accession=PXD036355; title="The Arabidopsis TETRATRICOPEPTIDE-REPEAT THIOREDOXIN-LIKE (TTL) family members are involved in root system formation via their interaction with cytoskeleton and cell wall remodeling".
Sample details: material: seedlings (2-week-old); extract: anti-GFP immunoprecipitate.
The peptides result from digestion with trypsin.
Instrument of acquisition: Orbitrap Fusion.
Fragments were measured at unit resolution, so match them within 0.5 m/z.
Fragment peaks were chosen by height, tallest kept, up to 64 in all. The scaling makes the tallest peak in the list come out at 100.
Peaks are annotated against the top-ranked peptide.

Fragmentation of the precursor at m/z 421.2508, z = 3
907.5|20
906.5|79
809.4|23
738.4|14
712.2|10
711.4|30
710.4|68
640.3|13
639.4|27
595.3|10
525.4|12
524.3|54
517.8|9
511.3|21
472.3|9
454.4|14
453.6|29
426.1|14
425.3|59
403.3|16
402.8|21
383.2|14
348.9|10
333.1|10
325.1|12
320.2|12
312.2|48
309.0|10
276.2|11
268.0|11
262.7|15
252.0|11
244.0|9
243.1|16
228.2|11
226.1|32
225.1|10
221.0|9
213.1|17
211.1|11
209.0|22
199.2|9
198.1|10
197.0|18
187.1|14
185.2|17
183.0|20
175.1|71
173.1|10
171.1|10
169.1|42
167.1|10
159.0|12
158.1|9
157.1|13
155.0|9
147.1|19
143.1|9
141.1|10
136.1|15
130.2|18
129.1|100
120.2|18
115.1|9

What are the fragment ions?
y1 (175.1) | y2 (312.2) | y3 (425.3) | y4 (524.3) | y4++ (262.7) | y5 (639.4) | y5++ (320.2) | y6 (710.4) | y8 (906.5) | y9++ (517.8) | b2 (228.2) | b7 (738.4) | y3 iso1 (426.1) | y4 iso1 (525.4) | y5 iso1 (640.3) | y6 iso1 (711.4) | y8 iso1 (907.5)

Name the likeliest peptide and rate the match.
LNKPVADVLHR (prob. 99%)

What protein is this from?
Large ribosomal subunit protein uL30z (RPL7A, Q9SAI5), residues 211 to 221; the same sequence is also encoded elsewhere (other genes: 1).

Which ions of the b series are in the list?
b2 and b7.

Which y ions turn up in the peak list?
y1, y2, y3, y4, y5, y6, y8 and y9.